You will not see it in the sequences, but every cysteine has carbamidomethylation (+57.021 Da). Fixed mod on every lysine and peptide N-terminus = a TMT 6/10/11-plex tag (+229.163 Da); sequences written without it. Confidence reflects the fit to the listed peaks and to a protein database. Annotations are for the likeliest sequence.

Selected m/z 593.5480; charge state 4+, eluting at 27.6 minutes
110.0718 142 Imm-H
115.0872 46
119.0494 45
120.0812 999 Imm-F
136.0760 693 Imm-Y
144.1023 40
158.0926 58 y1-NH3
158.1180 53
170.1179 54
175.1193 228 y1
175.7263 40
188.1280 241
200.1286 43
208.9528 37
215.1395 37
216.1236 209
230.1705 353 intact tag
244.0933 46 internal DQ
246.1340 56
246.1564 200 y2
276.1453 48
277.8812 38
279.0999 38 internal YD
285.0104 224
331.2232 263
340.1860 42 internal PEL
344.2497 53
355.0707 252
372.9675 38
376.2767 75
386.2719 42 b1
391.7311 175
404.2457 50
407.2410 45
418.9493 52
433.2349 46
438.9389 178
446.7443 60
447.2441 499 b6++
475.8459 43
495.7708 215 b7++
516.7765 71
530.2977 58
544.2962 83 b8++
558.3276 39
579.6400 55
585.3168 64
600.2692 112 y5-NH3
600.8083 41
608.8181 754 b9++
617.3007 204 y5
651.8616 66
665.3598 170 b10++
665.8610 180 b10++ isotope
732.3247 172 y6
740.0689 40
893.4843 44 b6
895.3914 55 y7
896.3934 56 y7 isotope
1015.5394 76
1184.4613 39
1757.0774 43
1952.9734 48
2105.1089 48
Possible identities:
  RPEHSGPPELFYDQNEAR, probability 99%
Formula: C101[13C]4H156N29[15N]O33 | Calculated mass: 2370.1556 Da | Backbone bonds with an ion: 11 of 17 | Protein's organism: Mus musculus | Precursor neutral mass: 2370.163 Da | Order not fixed by the main ion series: P2-G6, Q14-E16

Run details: The origin of the sample is Mus musculus. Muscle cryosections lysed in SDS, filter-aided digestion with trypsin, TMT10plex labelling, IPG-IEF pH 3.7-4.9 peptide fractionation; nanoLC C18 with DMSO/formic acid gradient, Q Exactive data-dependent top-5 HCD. Recorded for this sample: strain: C57BL/6 background; material: tibialis anterior muscle; health: mixed: healthy and Duchenne muscular dystrophy models; time: 80 weeks of age; multiplexed genotypes: wild type, mdx, mdx52 (3 mice each); fraction: IEF fraction 71. The sample was digested using trypsin. Precursors were fragmented using HCD; instrument: Q Exactive.